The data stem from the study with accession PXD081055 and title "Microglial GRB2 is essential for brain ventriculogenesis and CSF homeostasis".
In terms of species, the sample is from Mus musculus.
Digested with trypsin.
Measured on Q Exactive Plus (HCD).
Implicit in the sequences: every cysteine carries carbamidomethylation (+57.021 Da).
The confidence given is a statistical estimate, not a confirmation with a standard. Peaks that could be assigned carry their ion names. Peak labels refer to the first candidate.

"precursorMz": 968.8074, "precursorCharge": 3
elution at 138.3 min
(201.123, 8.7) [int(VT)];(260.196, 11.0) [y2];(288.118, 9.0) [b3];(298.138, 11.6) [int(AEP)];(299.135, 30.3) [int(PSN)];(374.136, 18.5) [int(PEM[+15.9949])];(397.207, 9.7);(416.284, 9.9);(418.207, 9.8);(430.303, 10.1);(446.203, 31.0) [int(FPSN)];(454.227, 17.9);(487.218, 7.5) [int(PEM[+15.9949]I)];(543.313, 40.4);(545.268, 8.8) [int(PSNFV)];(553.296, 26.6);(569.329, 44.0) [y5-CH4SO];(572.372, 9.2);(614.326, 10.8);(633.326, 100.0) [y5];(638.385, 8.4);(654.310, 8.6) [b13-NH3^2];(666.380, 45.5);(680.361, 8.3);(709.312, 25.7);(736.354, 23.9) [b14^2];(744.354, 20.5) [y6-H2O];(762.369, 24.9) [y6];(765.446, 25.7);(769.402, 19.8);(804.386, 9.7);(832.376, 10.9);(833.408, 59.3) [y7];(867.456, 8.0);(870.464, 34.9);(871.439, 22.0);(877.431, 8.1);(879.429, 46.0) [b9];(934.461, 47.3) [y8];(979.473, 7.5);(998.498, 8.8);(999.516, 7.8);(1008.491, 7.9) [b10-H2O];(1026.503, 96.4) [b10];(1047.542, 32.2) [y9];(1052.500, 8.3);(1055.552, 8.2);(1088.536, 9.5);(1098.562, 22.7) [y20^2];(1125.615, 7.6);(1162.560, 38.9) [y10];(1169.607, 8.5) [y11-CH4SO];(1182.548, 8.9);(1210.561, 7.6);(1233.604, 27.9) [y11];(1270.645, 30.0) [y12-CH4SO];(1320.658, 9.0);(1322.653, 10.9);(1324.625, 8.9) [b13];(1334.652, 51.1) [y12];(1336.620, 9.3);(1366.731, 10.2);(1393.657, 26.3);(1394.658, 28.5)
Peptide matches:
1) GETHQGVGLFPSNFVTADLTAEPEM[+15.9949]IK, 99%
Elemental formula: C128H198N32O43S | Calculated monoisotopic mass: 2903.4011 Da | Precursor mass error: -0.3 ppm | Backbone bonds with an ion: 15 of 26 | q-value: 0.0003 | Source protein: Signal transducing adapter molecule 1 (Stam, P70297) | Protein's organism: Mus musculus | Neutral mass: 2903.400 Da | Order not fixed by the main ion series: G1-T3, H4-V7, G8-L9, P11-N13, P23-M25, I26-K27